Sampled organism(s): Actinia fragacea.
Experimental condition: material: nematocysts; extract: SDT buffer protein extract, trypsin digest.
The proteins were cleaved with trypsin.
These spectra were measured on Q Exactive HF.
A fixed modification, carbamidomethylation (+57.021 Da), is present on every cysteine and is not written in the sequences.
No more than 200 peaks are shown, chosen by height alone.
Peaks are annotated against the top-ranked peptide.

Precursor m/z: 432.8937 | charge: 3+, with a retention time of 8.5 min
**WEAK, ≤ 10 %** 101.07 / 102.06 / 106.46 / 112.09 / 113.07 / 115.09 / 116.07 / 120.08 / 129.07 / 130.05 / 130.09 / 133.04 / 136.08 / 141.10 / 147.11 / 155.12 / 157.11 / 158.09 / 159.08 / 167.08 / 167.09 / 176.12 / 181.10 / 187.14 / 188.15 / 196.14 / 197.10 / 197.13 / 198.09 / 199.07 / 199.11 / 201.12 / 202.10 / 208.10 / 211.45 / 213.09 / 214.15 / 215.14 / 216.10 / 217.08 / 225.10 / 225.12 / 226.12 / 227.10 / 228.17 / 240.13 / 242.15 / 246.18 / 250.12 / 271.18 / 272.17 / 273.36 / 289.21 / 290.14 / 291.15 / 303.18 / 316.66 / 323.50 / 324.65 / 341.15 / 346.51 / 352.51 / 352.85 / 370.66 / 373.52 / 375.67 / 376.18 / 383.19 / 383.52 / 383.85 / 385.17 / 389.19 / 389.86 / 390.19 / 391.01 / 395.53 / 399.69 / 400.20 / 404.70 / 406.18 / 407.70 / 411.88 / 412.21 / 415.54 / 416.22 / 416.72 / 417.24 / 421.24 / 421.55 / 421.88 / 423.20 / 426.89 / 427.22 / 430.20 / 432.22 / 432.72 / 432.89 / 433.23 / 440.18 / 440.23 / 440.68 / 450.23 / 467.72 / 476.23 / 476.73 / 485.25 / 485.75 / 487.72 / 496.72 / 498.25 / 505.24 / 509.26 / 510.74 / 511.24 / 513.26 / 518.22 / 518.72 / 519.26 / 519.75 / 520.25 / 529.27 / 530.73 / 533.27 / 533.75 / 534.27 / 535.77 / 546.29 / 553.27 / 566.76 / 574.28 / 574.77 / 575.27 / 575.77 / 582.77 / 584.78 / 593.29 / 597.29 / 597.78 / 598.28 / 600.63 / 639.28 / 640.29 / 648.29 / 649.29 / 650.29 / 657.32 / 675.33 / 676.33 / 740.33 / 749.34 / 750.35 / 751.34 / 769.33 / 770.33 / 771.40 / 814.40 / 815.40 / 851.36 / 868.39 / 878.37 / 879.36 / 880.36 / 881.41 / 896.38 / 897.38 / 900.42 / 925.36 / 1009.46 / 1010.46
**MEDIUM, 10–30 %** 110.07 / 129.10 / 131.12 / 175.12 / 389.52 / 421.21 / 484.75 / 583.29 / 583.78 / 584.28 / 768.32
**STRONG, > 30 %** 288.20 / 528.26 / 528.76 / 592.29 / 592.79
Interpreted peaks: y1 +R 175.12; y2 +I 288.20; y3 +E 417.24; y4 +E 546.29; y5 +E 675.33; y6(2+) +R 416.22; y7(2+) +H 484.75; y7(3+) 323.50; y8(2+) +S 528.26; y8(3+) 352.51; y9(2+) +Q 592.29; b2 +LQ 242.15; b8 1009.46; b8(2+) 505.24; y1-H2O 157.11; y1-NH3 158.09; y2-NH3 271.18; y5-H2O 657.32; y6-NH3 814.40; y6-NH3(2+) 407.70; y7-NH3(2+) 476.23; y8-H2O(2+) 519.26; y8-NH3(2+) 519.75; y9-H2O(2+) 583.29; y9-NH3(2+) 583.78; b2-NH3 225.12; b8-NH3(2+) 496.72; b9-NH3(2+) 553.27; a2 214.15; p-H2O(3+) 426.89; p-NH3(3+) 427.22; p(3+) 432.89; internal-SH-CO 197.10; internal-QS-H2O 198.09; internal-QS 216.10; internal-SH 225.10; internal-QSHR 509.26; Imm-Q 101.07; Imm-E 102.06; Imm-H 110.07; Imm-R-NH3 112.09; y1 iso1 176.12; y2 iso1 289.21; y8(3+) iso1 352.85; y6(2+) iso1 416.72; p(3+) iso1 433.23; y7-NH3(2+) iso1 476.73; y7(2+) iso1 485.25; y7(2+) iso2 485.75; y8-NH3(2+) iso1 520.25; y8(2+) iso1 528.76; y8(2+) iso2 529.27; y9-NH3(2+) iso1 584.28; y9-NH3(2+) iso2 584.78; y9(2+) iso1 592.79; y9(2+) iso2 593.29; y5 iso1 676.33; y6-NH3 iso1 815.40; b8 iso1 1010.46
Likeliest peptide: LQSHREEEIR
ID confidence: very high
PTMs: none; Theoretical neutral mass: 1295.6582 Da; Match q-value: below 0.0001; Protein: Enoyl-CoA delta isomerase 1, mitochondrial (LOC116295374, A0A6P8HUE9); Location: 259-268; Measured neutral mass: 1295.659 Da